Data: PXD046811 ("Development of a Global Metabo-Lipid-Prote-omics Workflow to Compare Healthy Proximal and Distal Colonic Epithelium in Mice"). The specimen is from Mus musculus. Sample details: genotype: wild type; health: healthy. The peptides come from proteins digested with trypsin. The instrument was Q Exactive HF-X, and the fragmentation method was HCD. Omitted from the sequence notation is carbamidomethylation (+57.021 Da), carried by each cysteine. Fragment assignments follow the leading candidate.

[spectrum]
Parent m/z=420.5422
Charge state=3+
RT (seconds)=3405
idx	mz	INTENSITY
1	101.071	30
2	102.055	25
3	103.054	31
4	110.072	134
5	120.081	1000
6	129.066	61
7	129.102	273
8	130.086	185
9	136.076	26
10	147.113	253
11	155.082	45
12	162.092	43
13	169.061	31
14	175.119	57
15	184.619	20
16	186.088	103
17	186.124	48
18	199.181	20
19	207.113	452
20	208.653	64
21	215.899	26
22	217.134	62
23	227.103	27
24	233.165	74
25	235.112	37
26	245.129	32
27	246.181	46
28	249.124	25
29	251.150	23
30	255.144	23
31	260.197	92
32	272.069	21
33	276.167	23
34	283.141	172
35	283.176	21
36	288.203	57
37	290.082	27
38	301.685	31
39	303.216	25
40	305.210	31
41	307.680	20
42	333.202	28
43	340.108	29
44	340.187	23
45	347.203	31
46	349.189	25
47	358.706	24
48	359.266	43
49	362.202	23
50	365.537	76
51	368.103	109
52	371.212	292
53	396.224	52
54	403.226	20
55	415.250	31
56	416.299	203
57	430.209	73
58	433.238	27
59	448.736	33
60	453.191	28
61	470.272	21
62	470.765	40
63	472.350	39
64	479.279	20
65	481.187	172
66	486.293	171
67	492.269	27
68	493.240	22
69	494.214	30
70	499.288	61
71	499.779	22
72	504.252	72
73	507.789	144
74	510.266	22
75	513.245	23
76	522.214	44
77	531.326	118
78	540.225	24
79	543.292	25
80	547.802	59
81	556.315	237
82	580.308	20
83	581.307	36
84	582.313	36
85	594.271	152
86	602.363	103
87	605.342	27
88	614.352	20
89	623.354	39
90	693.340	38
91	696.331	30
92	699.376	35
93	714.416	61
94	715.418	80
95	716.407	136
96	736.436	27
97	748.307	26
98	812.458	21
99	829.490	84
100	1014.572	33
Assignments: 147.113 = y1, 260.197 = y2, 486.293 = y4, 623.354 = y5, 736.436 = y6, 448.736 = y7++, 129.102 = y1-H2O, 130.086 = y1-NH3, 605.342 = y5-H2O, 504.252 = y8-H2O++, 207.113 = a2, 340.187 = PEI internal, 540.225 = ECLH internal, 102.055 = imm(E), 110.072 = imm(H), 120.081 = imm(F)
What it could be:
* SFECLHPEIK (confidence 0.99)
Mods: only the fixed ones
Elemental formula: C56H86N14O17S
Mass error: +2.5 ppm
Intensity explained: 38%
Cleavages seen: 6 of 9
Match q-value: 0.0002
Precursor neutral mass: 1258.605 Da
Stretches of unproven order: S1-E3, P7-E8
Further peaks fit a co-eluting peptide: FPGQLNADLRK (3+, m/z 420.24): 245.129 = b2, 303.216 = y2, 416.299 = y3, 430.209 = b4, 531.326 = y4, 543.292 = b5, 602.363 = y5, 716.407 = y6, 829.490 = y7, 1014.572 = y9